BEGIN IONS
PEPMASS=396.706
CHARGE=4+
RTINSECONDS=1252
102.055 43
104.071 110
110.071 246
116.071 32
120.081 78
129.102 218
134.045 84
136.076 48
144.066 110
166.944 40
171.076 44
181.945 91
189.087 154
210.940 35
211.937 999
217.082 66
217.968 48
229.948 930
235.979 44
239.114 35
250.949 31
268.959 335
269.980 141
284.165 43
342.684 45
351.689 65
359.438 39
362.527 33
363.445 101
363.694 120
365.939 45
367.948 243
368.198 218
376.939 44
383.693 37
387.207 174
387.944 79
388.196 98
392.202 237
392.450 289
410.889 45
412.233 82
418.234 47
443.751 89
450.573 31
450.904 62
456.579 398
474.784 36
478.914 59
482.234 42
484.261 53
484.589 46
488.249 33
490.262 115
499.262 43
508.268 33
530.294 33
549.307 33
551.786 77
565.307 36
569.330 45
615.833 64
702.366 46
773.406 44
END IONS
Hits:
  DTHKSEIAHRFKD [confident, 99%]
PTMs: none; Theoretical neutral mass: 1582.7852 Da; Explained intensity: 41%; Protein's organism: Bos taurus
Annotated peaks:
- y11^3, 456.579
- prec-17^4, 392.450
- imm. H, 110.071
- y12^4, 367.948
- prec-18^4, 392.202
- y9^3, 368.198
- y6^2, 387.207
- a2, 189.087
- y12^3, 490.262
- y7^2, 443.751
- y1, 134.045
- imm. F, 120.081
- y9^2, 551.786
- b2, 217.082
- y5^2, 351.689
- y10^2, 615.833
- b12^3, 484.261
- y5, 702.366
- int(HRFK), 569.330
- y5-18^2, 342.684
- y10^3, 410.889
- y6, 773.406
- y8-18^2, 499.262
- imm. E, 102.055
- b4, 482.234
- y4, 565.307
- y8^2, 508.268

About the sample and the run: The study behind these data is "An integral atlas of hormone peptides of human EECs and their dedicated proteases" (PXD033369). Sample from Homo sapiens. Conditions of this sample: genotype: wild type. The peptides under study were measured in the absence of a protease digestion step. The spectra were recorded on Orbitrap Exploris 480.